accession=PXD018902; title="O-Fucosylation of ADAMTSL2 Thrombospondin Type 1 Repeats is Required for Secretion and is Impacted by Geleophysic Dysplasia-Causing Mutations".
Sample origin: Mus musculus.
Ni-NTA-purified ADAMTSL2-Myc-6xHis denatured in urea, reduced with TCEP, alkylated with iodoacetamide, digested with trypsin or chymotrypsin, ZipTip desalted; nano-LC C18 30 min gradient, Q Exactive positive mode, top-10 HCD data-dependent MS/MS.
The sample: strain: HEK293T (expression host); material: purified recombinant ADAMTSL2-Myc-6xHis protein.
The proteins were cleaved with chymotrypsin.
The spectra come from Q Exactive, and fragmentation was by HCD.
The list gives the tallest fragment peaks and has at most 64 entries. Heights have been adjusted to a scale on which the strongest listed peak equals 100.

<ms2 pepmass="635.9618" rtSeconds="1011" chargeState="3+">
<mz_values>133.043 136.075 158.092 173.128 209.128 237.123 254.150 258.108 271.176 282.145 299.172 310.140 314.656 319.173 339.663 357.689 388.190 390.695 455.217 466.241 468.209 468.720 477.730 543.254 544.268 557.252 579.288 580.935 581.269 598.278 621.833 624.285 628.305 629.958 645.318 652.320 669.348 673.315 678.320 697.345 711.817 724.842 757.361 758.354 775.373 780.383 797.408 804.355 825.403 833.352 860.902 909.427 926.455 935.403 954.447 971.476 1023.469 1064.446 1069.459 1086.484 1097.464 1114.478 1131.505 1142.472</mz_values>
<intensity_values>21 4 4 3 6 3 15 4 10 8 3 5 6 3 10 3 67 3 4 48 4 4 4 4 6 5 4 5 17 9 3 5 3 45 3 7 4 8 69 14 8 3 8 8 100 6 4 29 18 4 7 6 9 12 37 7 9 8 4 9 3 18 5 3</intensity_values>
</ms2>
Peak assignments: 466.241 is y4, 581.269 is y5 +D, 678.320 is y6 +P, 339.663 is y6 2+, 775.373 is y7 +P, 388.190 is y7 2+, 935.403 is y8 +C[+57.0215], 468.209 is y8 2+, 1064.446 is y9 +E, 804.355 is y13 2+, 860.902 is y14 2+ +L, 299.172 is b2 +[+57.0215]-QL, 357.689 is b5 2+ +C[+57.0215]RV, 971.476 is b7 +QE, 1131.505 is b8 +C[+57.0215], 757.361 is y7-H2O, 758.354 is y7-NH3, 282.145 is b2-NH3, 598.278 is b4-NH3, 697.345 is b5-NH3, 825.403 is b6-NH3, 954.447 is b7-NH3, 477.730 is b7-NH3 2+, 1114.478 is b8-NH3, 557.252 is b8-H2O 2+, 711.817 is b11-H2O 2+, 158.092 is a1, 271.176 is a2, 629.958 is prec-H2O 3+, 258.108 is internal QE, 310.140 is internal PPD, 544.268 is internal C[+57.0215]RVQ, 133.043 is imm C(cam)
Candidate peptides:
* [+57.0215]-QLC[+57.0215]RVQEC[+57.0215]PPDGRSF | tentative, 45%
Neutral mass: 1904.864 Da